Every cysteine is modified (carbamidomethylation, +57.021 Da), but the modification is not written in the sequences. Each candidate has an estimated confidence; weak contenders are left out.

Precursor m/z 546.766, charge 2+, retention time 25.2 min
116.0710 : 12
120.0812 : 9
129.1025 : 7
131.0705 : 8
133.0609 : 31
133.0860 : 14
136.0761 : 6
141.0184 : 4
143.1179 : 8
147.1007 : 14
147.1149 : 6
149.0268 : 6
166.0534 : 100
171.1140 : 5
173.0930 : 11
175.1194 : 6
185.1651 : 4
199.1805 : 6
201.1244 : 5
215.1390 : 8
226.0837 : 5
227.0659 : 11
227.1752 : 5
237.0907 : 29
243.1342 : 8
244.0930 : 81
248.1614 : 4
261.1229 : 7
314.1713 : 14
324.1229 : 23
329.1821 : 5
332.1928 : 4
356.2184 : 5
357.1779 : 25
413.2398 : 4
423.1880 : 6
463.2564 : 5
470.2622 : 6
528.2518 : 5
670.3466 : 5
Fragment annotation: y1 at 166.05 | y2 at 237.09 | y3 at 324.12 | y4 at 423.19 | b2 at 244.09 | b3 at 357.18 | b4 at 470.26 | b6 at 670.35 | y2-CH4SO at 173.09 | b2-H2O at 226.08 | b2-NH3 at 227.07 | a3 at 329.18 | int AV-CO at 143.12 | int AV at 171.11 | int II-CO at 199.18 | int IE-CO at 215.14 | int II at 227.18 | int IE at 243.13 | int IEA at 314.17 | int IIE at 356.22 | int IEAV at 413.24
Best candidate: DQIIEAVSAM[+15.9949] 99%
PTMs: oxidation on M10 | Formula: C45H77N11O18S | Share of listed intensity explained: 70% | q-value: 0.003 | Order not fixed by the main ion series: D1-Q2, E5-A6

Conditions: Protein cleavage by trypsin. Acquisition: HCD on Orbitrap Exploris 240.